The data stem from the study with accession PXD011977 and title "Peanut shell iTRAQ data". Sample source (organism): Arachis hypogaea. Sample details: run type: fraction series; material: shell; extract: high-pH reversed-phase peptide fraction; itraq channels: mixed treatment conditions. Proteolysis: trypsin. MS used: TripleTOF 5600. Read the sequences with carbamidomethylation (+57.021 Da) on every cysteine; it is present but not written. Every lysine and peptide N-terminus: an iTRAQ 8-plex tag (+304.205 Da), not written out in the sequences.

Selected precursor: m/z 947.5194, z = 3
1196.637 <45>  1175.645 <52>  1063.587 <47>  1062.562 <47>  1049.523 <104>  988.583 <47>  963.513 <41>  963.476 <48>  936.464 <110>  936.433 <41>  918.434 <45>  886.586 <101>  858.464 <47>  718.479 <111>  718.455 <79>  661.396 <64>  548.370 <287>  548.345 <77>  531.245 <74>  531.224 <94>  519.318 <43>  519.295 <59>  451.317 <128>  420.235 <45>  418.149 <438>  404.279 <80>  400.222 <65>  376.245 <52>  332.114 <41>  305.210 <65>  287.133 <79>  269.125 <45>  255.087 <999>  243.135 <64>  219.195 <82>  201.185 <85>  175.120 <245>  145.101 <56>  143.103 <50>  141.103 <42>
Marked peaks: 451.317 [y(1) +K], 548.370 [y(2) +P], 376.245 [b(1) +A], 963.513 [b(7)], 1062.562 [b(8) +V], 1175.645 [b(9) +L], 858.464 [b(6)-H2O], 305.210 [tag ion]
Peptide matches:
1. AGLDNTSVLQATDDFIAQQPK	90%
Modifications: only the fixed ones; Elemental formula: C110[13C]14H202N32[15N]2O41; Theoretical neutral mass: 2839.5177 Da; Error: +6.6 ppm; Intensity explained: 17%; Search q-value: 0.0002; Neutral mass: 2839.536 Da